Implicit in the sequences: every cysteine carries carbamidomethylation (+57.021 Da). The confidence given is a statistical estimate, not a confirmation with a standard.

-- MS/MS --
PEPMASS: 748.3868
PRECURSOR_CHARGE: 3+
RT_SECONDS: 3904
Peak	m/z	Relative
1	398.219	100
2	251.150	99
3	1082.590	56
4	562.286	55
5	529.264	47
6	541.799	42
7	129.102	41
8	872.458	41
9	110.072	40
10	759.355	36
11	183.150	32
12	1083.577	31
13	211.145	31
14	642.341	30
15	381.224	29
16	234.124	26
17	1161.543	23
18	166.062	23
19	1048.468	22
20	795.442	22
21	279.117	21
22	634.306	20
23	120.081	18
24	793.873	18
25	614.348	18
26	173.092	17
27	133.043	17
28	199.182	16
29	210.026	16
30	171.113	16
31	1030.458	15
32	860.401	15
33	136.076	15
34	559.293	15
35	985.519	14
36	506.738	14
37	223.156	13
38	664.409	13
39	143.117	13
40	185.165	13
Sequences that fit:
1. TSEKIDGETSLPILAESTHSK (90%)
Modifications: none | Calculated mass: 2242.1329 Da | Precursor mass error: +2.5 ppm | Matched intensity: 32% | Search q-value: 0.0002 | Observed mass: 2242.139 Da
Peaks accounted for: {"1082.590": "y10", "541.799": "y10^2", "129.102": "y1-18", "872.458": "y8", "110.072": "H immonium", "759.355": "y7", "1161.543": "b11", "1048.468": "b10", "1030.458": "b10-18", "860.401": "b8", "559.293": "y5", "985.519": "y9"}

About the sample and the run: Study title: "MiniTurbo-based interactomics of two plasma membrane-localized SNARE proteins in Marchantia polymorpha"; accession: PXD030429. The analysed material came from Marchantia polymorpha. enzyme=trypsin. The fragmentation method was HCD, and the measurements were made on Q Exactive.